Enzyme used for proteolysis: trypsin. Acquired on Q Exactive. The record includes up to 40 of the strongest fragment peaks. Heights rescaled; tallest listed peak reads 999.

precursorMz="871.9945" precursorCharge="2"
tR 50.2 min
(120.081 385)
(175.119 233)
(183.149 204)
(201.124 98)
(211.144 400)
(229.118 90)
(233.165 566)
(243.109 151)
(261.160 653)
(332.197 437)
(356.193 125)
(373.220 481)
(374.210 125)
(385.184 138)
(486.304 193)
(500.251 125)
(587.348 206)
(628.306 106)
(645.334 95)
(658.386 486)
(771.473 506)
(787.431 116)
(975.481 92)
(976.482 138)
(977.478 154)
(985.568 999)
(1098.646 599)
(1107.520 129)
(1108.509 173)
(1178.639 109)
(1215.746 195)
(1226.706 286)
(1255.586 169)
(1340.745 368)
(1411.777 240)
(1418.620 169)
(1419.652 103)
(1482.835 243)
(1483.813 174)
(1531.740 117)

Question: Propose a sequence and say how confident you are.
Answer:
1) FLAANQIDVLATLPTR [99%]

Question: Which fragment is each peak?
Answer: 120.081 -> F immonium | 175.119 -> y1 | 183.149 -> internal LP-CO | 201.124 -> internal ID-CO | 211.144 -> internal LP | 229.118 -> internal ID | 233.165 -> a2 | 243.109 -> internal NQ | 261.160 -> b2 | 332.197 -> b3 | 356.193 -> y3-NH3 | 373.220 -> y3 | 385.184 -> internal AANQ | 486.304 -> y4 | 500.251 -> b5-NH3 | 587.348 -> y5 | 628.306 -> b6-NH3 | 645.334 -> b6 | 658.386 -> y6 | 771.473 -> y7 | 985.568 -> y9 | 1098.646 -> y10 | 1226.706 -> y11 | 1340.745 -> y12 | 1411.777 -> y13 | 1482.835 -> y14

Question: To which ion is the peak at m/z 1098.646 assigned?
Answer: For m/z 1098.646, the assignment is y10: the last 10 residues (IDVLATLPTR), charge 1+.

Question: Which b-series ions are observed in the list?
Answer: b2, b3 and b6.

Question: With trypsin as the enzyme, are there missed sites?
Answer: None.

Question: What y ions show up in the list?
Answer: y1, y3, y4, y5, y6, y7, y9, y10, y11, y12, y13 and y14.